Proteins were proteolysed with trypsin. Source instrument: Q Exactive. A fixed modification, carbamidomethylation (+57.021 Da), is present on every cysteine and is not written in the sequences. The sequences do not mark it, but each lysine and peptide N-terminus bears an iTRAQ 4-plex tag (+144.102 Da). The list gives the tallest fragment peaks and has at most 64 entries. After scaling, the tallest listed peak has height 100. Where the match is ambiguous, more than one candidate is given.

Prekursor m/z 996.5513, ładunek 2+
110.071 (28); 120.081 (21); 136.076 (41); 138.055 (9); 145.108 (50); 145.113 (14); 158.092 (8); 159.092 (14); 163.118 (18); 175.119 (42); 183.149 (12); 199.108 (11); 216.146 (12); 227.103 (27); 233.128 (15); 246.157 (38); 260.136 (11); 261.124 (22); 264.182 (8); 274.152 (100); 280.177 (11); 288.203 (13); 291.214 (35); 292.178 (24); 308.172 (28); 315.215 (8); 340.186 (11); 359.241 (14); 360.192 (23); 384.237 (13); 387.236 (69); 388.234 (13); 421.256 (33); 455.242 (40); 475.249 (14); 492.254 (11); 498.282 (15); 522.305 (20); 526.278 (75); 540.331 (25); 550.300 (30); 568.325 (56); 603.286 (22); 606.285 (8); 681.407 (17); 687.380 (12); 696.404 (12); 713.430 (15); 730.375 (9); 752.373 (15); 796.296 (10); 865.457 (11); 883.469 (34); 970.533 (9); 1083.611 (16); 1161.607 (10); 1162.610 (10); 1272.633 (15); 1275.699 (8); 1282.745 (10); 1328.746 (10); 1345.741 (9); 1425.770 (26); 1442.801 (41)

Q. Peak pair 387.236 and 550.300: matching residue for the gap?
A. They sit 163.064 apart, and that matches tyrosine (Y) (residue mass 163.063).

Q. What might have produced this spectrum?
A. EIYPYVIQELRPTLN
Confidence: 99%

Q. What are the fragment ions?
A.
713.430 → y6
970.533 → y8
1083.611 → y9
1345.741 → y11
1442.801 → y12
274.152 → b1
387.236 → b2
550.300 → b3
696.404 → y6-NH3
1425.770 → y12-NH3
246.157 → a1
359.241 → a2
522.305 → a3
360.192 → internal-PYV
730.375 → internal-PYVIQE
136.076 → imm(Y)
145.108 → whole tag

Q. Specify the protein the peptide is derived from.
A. Cytochrome c oxidase subunit 5A, mitochondrial (Cox5a, P12787), residues 117 to 131.

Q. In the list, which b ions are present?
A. b1, b2 and b3.

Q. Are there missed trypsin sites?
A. No missed sites.